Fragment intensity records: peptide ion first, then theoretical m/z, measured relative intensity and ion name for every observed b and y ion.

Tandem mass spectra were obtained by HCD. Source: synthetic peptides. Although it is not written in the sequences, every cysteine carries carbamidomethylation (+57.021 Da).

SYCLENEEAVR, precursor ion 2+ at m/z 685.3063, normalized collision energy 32
[175.119,25] = y1+
[251.103,26] = b2+
[274.187,9] = y2+
[345.224,21] = y3+
[411.133,41] = b3+
[474.267,25] = y4+
[524.217,2] = b4+
[560.259,9] = y9++
[603.310,18] = y5+
[641.790,1] = y10++
[653.260,1] = b5+
[717.353,61] = y6+
[846.395,100] = y7+
[896.345,1] = b7+
[959.479,76] = y8+
[1119.510,61] = y9+
[1282.573,1] = y10+

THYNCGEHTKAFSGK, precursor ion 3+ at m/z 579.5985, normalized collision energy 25
[147.113,2] = y1+
[204.134,2] = y2+
[239.114,38] = b2+
[291.166,1] = y3+
[402.177,5] = b3+
[438.235,9] = y4+
[438.240,9] = y8++
[500.191,3] = b8++
[509.272,3] = y5+
[531.272,1] = y10++
[550.714,3] = b9++
[611.288,4] = y11++
[614.762,3] = b10++
[637.367,4] = y6+
[668.309,16] = y12++
[723.815,1] = b12++
[738.414,4] = y7+
[749.841,100] = y13++
[767.331,2] = b13++
[795.841,3] = b14++
[818.370,1] = y14++
[862.315,3] = b7+
[875.473,1] = y8+

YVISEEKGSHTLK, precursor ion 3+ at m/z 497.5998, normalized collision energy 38
[147.113,55] = y1+
[260.197,34] = y2+
[263.139,53] = b2+
[361.245,23] = y3+
[385.730,10] = y7++
[450.251,16] = y8++
[498.303,11] = y4+
[514.772,8] = y9++
[558.288,100] = y10++
[585.336,10] = y5+
[614.830,41] = y11++
[642.357,84] = y6+
[664.364,7] = y12++
[770.452,39] = y7+
[899.495,27] = y8+
[1028.537,19] = y9+
[1115.569,43] = y10+

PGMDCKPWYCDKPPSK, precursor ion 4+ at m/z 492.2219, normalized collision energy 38
[147.113,21] = y1+
[155.081,36] = b2+
[186.120,3] = y5+++
[214.629,12] = y4++
[234.145,16] = y2+
[286.122,10] = b3+
[331.198,38] = y3+
[393.667,2] = b7++
[401.149,39] = b4+
[416.205,3] = y7++
[426.538,3] = y10+++
[428.250,100] = y4+
[486.707,2] = b8++
[497.737,1] = y8++
[522.579,2] = y12+++
[545.897,2] = b13+++
[556.345,15] = y5+
[561.180,8] = b5+
[568.239,2] = b9++
[590.776,3] = y9++
[639.303,11] = y10++
[671.372,8] = y6+
[689.275,10] = b6+
[703.350,3] = y11++
[705.767,2] = b11++
[831.403,16] = y7+
[840.879,3] = y13++
[994.466,13] = y8+
[1180.546,4] = y9+
[1277.598,6] = y10+

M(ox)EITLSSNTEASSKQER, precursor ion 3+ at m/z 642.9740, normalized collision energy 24
[175.119,1] = y1+
[277.085,18] = b2+
[304.162,1] = y2+
[367.693,1] = y6++
[390.169,28] = b3+
[403.212,2] = y7++
[432.220,1] = y3+
[467.733,1] = y8++
[491.217,5] = b4+
[575.278,3] = y10++
[604.301,2] = b5+
[618.794,9] = y11++
[647.347,1] = y5+
[662.310,36] = y12++
[691.333,1] = b6+
[718.852,27] = y13++
[734.379,2] = y6+
[769.376,100] = y14++
[805.416,4] = y7+
[825.918,47] = y15++
[890.440,8] = y16++
[934.459,2] = y8+
[1035.506,2] = y9+
[1323.614,1] = y12+

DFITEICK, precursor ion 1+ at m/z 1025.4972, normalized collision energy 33
[147.113,9] = y1+
[263.103,63] = b2+
[307.143,100] = y2+
[376.187,46] = b3+
[420.228,47] = y3+
[477.234,29] = b4+
[549.270,21] = y4+
[606.277,26] = b5+
[650.318,38] = y5+
[719.361,8] = b6+
[763.402,7] = y6+
[910.470,5] = y7+

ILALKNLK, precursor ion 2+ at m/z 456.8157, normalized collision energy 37
[147.113,54] = y1+
[227.175,50] = b2+
[260.197,14] = y2+
[298.213,16] = b3+
[343.732,18] = y6++
[374.240,60] = y3+
[400.274,21] = y7++
[502.335,52] = y4+
[615.419,38] = y5+
[653.434,10] = b6+
[686.456,100] = y6+
[799.540,38] = y7+

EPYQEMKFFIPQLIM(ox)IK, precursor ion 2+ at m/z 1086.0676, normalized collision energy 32
[147.113,11] = y1+
[227.103,5] = b2+
[260.197,16] = y2+
[407.232,52] = y3+
[518.225,17] = b4+
[520.316,22] = y4+
[633.400,10] = y5+
[647.267,17] = b5+
[761.459,3] = y6+
[769.871,5] = b12++
[778.308,10] = b6+
[826.413,6] = b13++
[858.512,100] = y7+
[882.955,5] = b14++
[891.488,2] = y14++
[906.403,9] = b7+
[956.473,1] = b15++
[971.596,14] = y8+
[973.020,2] = y15++
[1021.546,8] = y16++
[1053.471,11] = b8+
[1118.664,18] = y9+
[1200.539,12] = b9+
[1265.733,27] = y10+
[1313.623,23] = b10+
[1393.828,11] = y11+
[1524.868,6] = y12+
[1538.735,2] = b12+
[1651.819,4] = b13+
[1653.911,5] = y13+
[1764.903,2] = b14+